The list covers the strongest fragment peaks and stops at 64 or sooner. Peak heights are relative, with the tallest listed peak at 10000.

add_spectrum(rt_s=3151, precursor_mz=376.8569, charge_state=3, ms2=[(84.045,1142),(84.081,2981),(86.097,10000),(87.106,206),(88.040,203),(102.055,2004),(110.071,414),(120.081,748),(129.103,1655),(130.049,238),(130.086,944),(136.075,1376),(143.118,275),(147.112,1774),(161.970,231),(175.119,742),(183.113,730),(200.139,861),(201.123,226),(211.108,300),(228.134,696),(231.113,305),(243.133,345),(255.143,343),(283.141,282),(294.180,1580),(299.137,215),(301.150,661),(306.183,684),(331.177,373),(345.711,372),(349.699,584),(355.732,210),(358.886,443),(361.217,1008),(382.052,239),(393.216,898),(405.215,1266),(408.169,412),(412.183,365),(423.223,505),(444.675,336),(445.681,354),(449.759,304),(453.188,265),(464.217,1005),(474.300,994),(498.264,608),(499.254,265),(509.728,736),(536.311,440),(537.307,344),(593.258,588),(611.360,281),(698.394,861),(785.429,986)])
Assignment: KGDYEIEFK (very strong)
Monoisotopic mass: 1127.5499 Da
Precursor error: -0.9 ppm
Intensity explained: 62%
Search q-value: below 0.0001
Source protein: AppA (BATR1942_03325, A0ABM5LVI0)
Measured neutral mass: 1127.549 Da
Order not fixed by the main ion series: K1-D3
Labelled peaks:
m/z 84.045: immonium E-H2O
m/z 84.081: immonium K-NH3
m/z 86.097: immonium L/I
m/z 88.040: immonium D
m/z 102.055: immonium E
m/z 120.081: immonium F
m/z 129.103: y1-H2O
m/z 130.086: y1-NH3
m/z 136.075: immonium Y
m/z 147.112: y1
m/z 243.133: internal-EI
m/z 283.141: b3-H2O
m/z 294.180: y2
m/z 301.150: b3
m/z 405.215: y3-H2O
m/z 423.223: y3
m/z 464.217: b4
m/z 536.311: y4
m/z 593.258: b5
Likely interfering peptide: LNLSSHISVR (3+), giving y1 175.119, b2 228.134, y3 361.217, y4 474.300, y5 611.360, y6 698.394, y7 785.429

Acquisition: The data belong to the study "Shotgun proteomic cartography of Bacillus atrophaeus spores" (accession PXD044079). Sampled organism(s): Bacillus atrophaeus ATCC 9372. Spore proteins briefly migrated on SDS-PAGE, excised as a single band, trypsin digested, and analysed by LC-MS/MS on a Q Exactive HF. The proteins were cleaved with trypsin. For these measurements the instrument was Q Exactive HF.